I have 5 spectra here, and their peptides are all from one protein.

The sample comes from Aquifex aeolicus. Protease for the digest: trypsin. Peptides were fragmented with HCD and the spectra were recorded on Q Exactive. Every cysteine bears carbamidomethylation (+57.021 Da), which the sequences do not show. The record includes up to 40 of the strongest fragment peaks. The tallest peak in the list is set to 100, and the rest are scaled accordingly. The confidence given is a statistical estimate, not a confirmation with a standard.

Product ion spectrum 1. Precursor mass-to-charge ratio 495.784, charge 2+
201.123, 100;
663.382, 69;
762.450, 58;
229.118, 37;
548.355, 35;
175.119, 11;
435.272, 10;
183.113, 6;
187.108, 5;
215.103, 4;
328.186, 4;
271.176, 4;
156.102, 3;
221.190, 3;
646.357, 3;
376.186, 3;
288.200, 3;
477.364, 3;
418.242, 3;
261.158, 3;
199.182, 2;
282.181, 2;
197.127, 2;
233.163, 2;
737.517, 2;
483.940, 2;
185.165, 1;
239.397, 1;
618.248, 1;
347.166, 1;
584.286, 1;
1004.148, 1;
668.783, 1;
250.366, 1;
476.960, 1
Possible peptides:
#1 DLVDLFLR - high
Labelled peaks: 175.12 = y1 | 288.20 = y2 | 435.27 = y3 | 548.36 = y4 | 663.38 = y5 | 762.45 = y6 | 229.12 = b2 | 328.19 = b3 | 271.18 = y2-NH3 | 418.24 = y3-NH3 | 646.36 = y5-NH3 | 201.12 = a2 | 187.11 = internal-VD-CO | 215.10 = internal-VD | 233.16 = internal-LF-CO | 261.16 = internal-LF | 376.19 = internal-DLF

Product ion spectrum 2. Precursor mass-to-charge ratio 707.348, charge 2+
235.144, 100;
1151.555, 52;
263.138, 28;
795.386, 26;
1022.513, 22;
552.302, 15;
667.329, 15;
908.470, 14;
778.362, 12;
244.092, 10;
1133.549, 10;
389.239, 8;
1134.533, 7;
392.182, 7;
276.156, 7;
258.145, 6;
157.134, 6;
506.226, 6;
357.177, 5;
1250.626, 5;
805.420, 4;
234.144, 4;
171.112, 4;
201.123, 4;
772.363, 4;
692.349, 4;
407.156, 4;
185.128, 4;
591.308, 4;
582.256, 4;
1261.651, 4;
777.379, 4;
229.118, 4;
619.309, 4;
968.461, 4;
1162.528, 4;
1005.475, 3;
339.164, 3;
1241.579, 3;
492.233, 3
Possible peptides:
#1 YVENIQDYLEK - high
Labelled peaks: 276.16 = y2 | 389.24 = y3 | 552.30 = y4 | 667.33 = y5 | 795.39 = y6 | 908.47 = y7 | 1022.51 = y8 | 1151.56 = y9 | 1250.63 = y10 | 263.14 = b2 | 392.18 = b3 | 506.23 = b4 | 619.31 = b5 | 258.15 = y2-H2O | 777.38 = y6-H2O | 778.36 = y6-NH3 | 1133.55 = y9-H2O | 1134.53 = y9-NH3 | 235.14 = a2 | 201.12 = internal-VE-CO | 229.12 = internal-VE | 244.09 = internal-EN | 339.16 = internal-ENI-H2O | 357.18 = internal-ENI | 407.16 = internal-QDY

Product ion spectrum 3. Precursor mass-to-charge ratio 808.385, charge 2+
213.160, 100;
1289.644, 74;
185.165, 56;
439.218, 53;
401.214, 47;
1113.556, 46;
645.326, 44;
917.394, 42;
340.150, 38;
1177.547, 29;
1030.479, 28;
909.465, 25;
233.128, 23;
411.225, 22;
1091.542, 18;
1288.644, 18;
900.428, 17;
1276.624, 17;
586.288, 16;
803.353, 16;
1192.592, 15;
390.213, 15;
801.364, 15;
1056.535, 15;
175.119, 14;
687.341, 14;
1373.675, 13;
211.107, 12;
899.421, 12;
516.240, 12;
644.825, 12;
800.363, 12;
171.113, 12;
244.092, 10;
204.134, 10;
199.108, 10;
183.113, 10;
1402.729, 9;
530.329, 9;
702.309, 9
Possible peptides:
#1 (pyro)-QVEVFINTADDPER - high
Labelled peaks: 175.12 = y1 | 401.21 = y3 | 516.24 = y4 | 702.31 = y6 | 803.35 = y7 | 917.39 = y8 | 1030.48 = y9 | 1177.55 = y10 | 1276.62 = y11 | 211.11 = b2 | 340.15 = b3 | 439.22 = b4 | 586.29 = b5 | 183.11 = a2 | 411.23 = a4

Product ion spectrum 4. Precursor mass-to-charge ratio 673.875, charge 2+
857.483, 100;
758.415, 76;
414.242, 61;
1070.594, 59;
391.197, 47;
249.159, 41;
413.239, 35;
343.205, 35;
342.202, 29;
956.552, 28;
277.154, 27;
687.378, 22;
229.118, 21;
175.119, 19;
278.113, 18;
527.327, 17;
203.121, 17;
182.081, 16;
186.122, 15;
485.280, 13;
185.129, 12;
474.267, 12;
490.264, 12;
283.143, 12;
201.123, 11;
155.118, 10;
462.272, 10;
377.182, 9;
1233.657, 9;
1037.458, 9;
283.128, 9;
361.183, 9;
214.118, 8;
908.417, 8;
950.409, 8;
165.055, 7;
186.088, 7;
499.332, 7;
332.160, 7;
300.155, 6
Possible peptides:
#1 IYNVVANVIADR - high
Labelled peaks: 175.12 = y1 | 361.18 = y3 | 474.27 = y4 | 687.38 = y6 | 758.42 = y7 | 857.48 = y8 | 956.55 = y9 | 1070.59 = y10 | 1233.66 = y11 | 277.15 = b2 | 391.20 = b3 | 490.26 = b4 | 249.16 = a2 | 462.27 = a4 | 185.13 = internal-IA | 186.09 = internal-AN | 186.12 = internal-NV-CO | 214.12 = internal-NV | 278.11 = internal-YN | 300.16 = internal-IAD | 377.18 = internal-YNV

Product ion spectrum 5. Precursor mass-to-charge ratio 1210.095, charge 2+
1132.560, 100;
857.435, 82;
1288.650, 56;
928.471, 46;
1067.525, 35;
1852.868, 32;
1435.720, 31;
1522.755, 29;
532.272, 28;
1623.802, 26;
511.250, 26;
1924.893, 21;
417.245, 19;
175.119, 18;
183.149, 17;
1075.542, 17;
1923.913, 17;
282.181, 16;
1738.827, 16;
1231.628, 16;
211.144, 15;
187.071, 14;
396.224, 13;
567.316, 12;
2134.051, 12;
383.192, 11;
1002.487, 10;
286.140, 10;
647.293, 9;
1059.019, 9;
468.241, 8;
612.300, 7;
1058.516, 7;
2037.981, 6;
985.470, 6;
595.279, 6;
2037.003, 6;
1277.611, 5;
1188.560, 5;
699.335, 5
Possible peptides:
#1 GEVPLANDTSFGVGFAPLDDLER - high
Labelled peaks: 175.12 = y1 | 417.25 = y3 | 532.27 = y4 | 647.29 = y5 | 857.44 = y7 | 928.47 = y8 | 1075.54 = y9 | 1132.56 = y10 | 1231.63 = y11 | 1288.65 = y12 | 1435.72 = y13 | 1522.76 = y14 | 1623.80 = y15 | 1738.83 = y16 | 1852.87 = y17 | 1923.91 = y18 | 2037.00 = y19 | 2134.05 = y20 | 1067.53 = y20++ | 187.07 = b2 | 286.14 = b3 | 383.19 = b4 | 567.32 = b6 | 1188.56 = b12 | 1058.52 = y9-NH3 | 1059.02 = y20-NH3++ | 183.15 = internal-PL-CO | 211.14 = internal-PL | 282.18 = internal-PLA | 396.22 = internal-PLAN | 511.25 = internal-PLAND | 612.30 = internal-PLANDT

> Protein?
Probable S-adenosylmethionine synthase (mat, O67275).

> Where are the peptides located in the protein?
DLVDLFLR (140-147), GEVPLANDTSFGVGFAPLDDLER (152-174), YVENIQDYLEK (222-232), QVEVFINTADDPER (251-264), IYNVVANVIADR (317-328).

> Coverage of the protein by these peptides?
Sequence coverage: 68/400 residues, 17%.